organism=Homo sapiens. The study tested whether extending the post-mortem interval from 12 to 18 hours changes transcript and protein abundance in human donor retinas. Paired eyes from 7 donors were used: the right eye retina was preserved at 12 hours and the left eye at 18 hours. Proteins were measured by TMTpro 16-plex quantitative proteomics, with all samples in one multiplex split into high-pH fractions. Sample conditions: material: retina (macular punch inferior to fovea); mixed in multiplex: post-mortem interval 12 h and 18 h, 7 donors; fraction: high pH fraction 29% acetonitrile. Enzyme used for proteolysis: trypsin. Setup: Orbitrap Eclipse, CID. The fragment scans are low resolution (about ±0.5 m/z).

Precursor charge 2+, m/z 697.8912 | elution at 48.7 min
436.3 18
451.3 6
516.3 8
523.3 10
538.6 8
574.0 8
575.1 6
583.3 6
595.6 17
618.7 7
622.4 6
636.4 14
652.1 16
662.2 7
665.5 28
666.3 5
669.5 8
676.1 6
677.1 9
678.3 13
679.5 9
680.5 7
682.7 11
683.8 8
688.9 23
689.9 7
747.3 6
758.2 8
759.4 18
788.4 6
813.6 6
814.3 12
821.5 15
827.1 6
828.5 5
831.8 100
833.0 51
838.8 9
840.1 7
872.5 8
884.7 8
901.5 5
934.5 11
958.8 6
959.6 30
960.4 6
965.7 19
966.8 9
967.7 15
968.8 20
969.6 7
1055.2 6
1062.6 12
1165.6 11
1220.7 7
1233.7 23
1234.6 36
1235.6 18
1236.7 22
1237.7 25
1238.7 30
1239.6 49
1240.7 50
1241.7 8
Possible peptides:
#1 (+304.21)-MSLGQLQSAR | 90%
PTMs: a TMTpro tag on the N-terminus | Monoisotopic mass: 1393.7672 Da | Precursor error: +0.4 ppm | Backbone bonds with an ion: 7 of 9 | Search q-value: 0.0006 | Protein's organism: Homo sapiens
Fragment matches:
m/z 436.3: b_1
m/z 523.3: b_2
m/z 636.4: b_3
m/z 665.5: a_4
m/z 688.9: prec-H2O++
m/z 759.4: y_7
m/z 821.5: b_5
m/z 872.5: y_8
m/z 934.5: b_6
m/z 959.6: y_9
m/z 960.4: y_9 M+1
m/z 1062.6: b_7
m/z 1220.7: b_9